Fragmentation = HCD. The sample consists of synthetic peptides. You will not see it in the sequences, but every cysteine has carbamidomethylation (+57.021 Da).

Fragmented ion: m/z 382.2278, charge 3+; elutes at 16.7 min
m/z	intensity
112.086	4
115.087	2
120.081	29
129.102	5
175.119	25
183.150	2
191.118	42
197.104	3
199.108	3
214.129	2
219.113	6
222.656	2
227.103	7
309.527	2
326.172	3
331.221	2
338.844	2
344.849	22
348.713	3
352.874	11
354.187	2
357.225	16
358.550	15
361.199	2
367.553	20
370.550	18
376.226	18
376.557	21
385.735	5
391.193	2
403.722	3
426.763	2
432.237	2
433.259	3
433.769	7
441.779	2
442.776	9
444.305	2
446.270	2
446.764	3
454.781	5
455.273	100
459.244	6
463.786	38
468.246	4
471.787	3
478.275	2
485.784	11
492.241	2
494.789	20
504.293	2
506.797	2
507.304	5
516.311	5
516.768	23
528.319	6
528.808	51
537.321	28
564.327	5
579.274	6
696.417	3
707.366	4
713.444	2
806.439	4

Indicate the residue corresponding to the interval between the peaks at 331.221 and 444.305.
It works out to 113.084, which fits leucine or isoleucine (L/I) (residue mass 113.084).

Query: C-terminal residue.
Arginine, symbol R.

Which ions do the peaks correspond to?
175.119 is y1, 331.221 is y2, 444.305 is y3, 222.656 is y3^2+, 713.444 is y6, 357.225 is y6^2+, 463.786 is y8^2+, 309.527 is y8^3+, 537.321 is y9^2+, 358.550 is y9^3+, 219.113 is b2, 432.237 is b4, 485.784 is b9^2+, 696.417 is y6-NH3, 348.713 is y6-NH3^2+, 426.763 is y7-NH3^2+, 454.781 is y8-H2O^2+, 455.273 is y8-NH3^2+, 528.808 is y9-NH3^2+, 191.118 is a2, 376.226 is p-H2O^3+, 376.557 is p-NH3^3+, 214.129 is GR internal, 361.199 is FGR internal, 112.086 is Imm-R-NH3, 120.081 is Imm-F

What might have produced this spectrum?
1. AFGRPATLRR: 0.99
Likely interfering peptide: LPEVKSTSER, 3+, precursor 382.54. Ions: 391.193 is y3, 492.241 is y4, 579.274 is y5, 707.366 is y6, 806.439 is y7